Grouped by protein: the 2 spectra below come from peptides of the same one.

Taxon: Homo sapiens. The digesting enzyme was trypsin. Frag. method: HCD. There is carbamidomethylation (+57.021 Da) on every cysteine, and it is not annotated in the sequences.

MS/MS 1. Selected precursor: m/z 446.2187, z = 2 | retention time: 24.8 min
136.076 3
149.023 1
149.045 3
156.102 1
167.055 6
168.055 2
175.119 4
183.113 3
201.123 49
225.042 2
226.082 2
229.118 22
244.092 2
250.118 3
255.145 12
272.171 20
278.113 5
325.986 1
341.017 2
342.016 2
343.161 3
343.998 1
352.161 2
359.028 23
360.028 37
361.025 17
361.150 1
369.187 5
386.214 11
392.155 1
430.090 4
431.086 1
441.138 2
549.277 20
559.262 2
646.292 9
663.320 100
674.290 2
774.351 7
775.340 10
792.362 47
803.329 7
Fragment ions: 175.119 is y1+, 272.171 is y2+, 386.214 is y3+, 549.277 is y4+, 663.320 is y5+, 792.362 is y6+, 229.118 is b2+, 343.161 is b3+, 255.145 is y2-NH3+, 369.187 is y3-NH3+, 646.292 is y5-NH3+, 774.351 is y6-H2O+, 775.340 is y6-NH3+, 201.123 is a2+, 226.082 is int EN-H2O, 244.092 is int EN, 250.118 is int NY-CO, 278.113 is int NY, 392.155 is int NYN, 136.076 is Y immonium
Hits:
#1 VENYNPR: 99%

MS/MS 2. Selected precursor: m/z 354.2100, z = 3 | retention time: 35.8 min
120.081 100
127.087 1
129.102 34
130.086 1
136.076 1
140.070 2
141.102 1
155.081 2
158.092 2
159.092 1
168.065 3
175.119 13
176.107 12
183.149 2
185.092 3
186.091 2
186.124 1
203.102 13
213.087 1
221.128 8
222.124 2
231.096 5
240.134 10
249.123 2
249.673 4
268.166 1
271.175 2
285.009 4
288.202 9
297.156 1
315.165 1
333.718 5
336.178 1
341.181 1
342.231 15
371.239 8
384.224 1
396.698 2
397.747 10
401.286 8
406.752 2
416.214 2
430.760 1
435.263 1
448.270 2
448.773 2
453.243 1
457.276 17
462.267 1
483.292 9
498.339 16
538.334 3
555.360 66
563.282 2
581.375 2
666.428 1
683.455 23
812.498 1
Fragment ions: 175.119 is y1+, 288.202 is y2+, 401.286 is y3+, 498.339 is y4+, 249.673 is y4++, 555.360 is y5+, 683.455 is y6+, 342.231 is y6++, 812.498 is y7+, 406.752 is y7++, 457.276 is y8++, 249.123 is b2+, 563.282 is b5+, 158.092 is y1-NH3+, 271.175 is y2-NH3+, 538.334 is y5-NH3+, 666.428 is y6-NH3+, 333.718 is y6-NH3++, 397.747 is y7-H2O++, 448.270 is y8-H2O++, 221.128 is a2+, 127.087 is int GP-CO, 155.081 is int GP, 186.124 is int KG, 203.102 is int TE-CO, 213.087 is int TE-H2O, 231.096 is int TE, 268.166 is int GPL, 297.156 is int EKG-H2O, 315.165 is int EKG, 416.214 is int TEKG, 120.081 is F immonium, 448.773 is y8-H2O++ iso1
Hits:
#1 FTEKGPLLR: 99%

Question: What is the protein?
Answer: Zinc finger and BTB domain-containing protein 48 (ZBTB48, P10074).

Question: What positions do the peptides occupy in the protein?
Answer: FTEKGPLLR (530-538), VENYNPR (603-609).

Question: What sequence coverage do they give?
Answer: The peptides include 16 of the 688 residues of the protein (2%).